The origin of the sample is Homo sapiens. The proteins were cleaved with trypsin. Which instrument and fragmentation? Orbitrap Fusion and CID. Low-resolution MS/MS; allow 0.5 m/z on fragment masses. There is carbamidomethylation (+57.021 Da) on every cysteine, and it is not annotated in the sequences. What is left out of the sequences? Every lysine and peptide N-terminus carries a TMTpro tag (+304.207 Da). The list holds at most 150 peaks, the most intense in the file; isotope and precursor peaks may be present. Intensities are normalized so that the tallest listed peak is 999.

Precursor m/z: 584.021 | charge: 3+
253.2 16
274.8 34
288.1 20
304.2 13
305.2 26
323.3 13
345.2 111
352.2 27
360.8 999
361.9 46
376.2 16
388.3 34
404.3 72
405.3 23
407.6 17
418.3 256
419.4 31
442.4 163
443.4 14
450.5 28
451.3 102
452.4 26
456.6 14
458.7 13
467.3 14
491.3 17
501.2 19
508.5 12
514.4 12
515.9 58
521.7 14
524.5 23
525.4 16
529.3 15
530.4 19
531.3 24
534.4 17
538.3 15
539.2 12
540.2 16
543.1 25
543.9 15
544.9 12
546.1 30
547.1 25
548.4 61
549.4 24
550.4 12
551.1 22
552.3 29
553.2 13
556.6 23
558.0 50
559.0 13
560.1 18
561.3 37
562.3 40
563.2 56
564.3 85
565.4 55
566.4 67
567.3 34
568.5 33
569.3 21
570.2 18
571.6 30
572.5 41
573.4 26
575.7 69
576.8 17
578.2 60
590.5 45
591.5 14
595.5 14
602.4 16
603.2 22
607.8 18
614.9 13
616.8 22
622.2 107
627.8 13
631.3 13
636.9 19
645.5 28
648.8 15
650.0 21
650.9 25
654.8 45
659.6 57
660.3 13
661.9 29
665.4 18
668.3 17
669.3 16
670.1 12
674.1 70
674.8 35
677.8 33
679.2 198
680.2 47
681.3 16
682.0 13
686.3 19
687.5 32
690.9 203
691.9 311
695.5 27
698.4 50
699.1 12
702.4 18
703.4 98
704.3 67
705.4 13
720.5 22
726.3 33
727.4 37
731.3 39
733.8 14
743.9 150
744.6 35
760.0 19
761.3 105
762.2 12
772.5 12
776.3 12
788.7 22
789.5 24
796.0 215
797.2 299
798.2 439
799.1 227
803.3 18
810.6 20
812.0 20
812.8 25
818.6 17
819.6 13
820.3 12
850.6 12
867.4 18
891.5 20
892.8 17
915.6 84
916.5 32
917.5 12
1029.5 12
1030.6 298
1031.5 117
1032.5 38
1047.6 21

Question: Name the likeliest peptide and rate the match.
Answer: VWIPDDLRK
Estimated confidence: confident, 99%

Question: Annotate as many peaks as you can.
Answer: 360.8 [y3++], 404.3 [b1], 405.3 [b1 M+1], 418.3 [y4++], 451.3 [y1], 452.4 [y1 M+1], 703.4 [b3], 720.5 [y3], 915.6 [b5], 916.5 [b5 M+1], 1030.6 [b6], 1031.5 [b6 M+1], 1047.6 [y6]

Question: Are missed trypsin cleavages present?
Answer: 1, on the C-terminal side of R8.